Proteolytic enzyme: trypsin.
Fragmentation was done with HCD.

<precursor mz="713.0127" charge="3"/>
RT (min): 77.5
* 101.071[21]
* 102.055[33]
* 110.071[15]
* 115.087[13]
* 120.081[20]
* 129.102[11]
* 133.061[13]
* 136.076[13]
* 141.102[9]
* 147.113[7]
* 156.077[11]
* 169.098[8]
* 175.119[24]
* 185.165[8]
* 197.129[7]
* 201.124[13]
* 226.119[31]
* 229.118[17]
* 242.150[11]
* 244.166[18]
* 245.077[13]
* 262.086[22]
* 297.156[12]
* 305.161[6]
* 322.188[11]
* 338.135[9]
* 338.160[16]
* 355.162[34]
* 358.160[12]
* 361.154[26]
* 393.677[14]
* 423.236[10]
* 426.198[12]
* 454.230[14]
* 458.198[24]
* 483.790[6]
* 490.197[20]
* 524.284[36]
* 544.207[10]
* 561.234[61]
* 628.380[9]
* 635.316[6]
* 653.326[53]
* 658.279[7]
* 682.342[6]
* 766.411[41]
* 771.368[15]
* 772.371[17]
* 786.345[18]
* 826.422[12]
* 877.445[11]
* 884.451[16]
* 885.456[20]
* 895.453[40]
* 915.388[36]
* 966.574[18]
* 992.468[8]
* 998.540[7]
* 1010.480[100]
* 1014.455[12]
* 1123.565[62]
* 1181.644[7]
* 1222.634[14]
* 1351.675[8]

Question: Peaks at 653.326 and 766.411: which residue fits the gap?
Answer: The gap amounts to 113.085; the matching residue is leucine or isoleucine (L/I) at residue mass 113.084.

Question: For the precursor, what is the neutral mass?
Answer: Multiplying (m/z − 1.00728) by 3 gives a neutral mass of 2136.016 Da.

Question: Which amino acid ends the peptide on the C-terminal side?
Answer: R = arginine.

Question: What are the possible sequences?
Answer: M[Oxidation]NVEAPQEVIDELETTFR
Confidence: very high

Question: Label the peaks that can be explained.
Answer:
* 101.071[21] [Q immonium]
* 102.055[33] [E immonium]
* 110.071[15] [unknown]
* 115.087[13] [unknown]
* 120.081[20] [F immonium]
* 129.102[11] [unknown]
* 133.061[13] [unknown]
* 136.076[13] [unknown]
* 141.102[9] [internal AP-CO]
* 147.113[7] [unknown]
* 156.077[11] [unknown]
* 169.098[8] [internal AP]
* 175.119[24] [y1]
* 185.165[8] [unknown]
* 197.129[7] [unknown]
* 201.124[13] [internal VE-CO]
* 226.119[31] [internal PQ]
* 229.118[17] [internal VE]
* 242.150[11] [unknown]
* 244.166[18] [unknown]
* 245.077[13] [internal DE]
* 262.086[22] [b2]
* 297.156[12] [b3-CH4SO]
* 305.161[6] [y2-NH3]
* 322.188[11] [y2]
* 338.135[9] [unknown]
* 338.160[16] [unknown]
* 355.162[34] [internal PQE]
* 358.160[12] [internal IDE]
* 361.154[26] [b3]
* 393.677[14] [unknown]
* 423.236[10] [y3]
* 426.198[12] [b4-CH4SO]
* 454.230[14] [internal PQEV]
* 458.198[24] [unknown]
* 483.790[6] [unknown]
* 490.197[20] [b4]
* 524.284[36] [y4]
* 544.207[10] [b5-NH3]
* 561.234[61] [b5]
* 628.380[9] [unknown]
* 635.316[6] [y5-H2O]
* 653.326[53] [y5]
* 658.279[7] [unknown]
* 682.342[6] [internal PQEVID]
* 766.411[41] [y6]
* 771.368[15] [unknown]
* 772.371[17] [unknown]
* 786.345[18] [b7]
* 826.422[12] [unknown]
* 877.445[11] [y7-H2O]
* 884.451[16] [unknown]
* 885.456[20] [unknown]
* 895.453[40] [y7]
* 915.388[36] [b8]
* 966.574[18] [unknown]
* 992.468[8] [y8-H2O]
* 998.540[7] [unknown]
* 1010.480[100] [y8]
* 1014.455[12] [b9]
* 1123.565[62] [y9]
* 1181.644[7] [unknown]
* 1222.634[14] [y10]
* 1351.675[8] [y11]

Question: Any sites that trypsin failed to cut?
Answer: No, none.

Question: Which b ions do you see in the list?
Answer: b2, b3, b4, b5, b7, b8 and b9.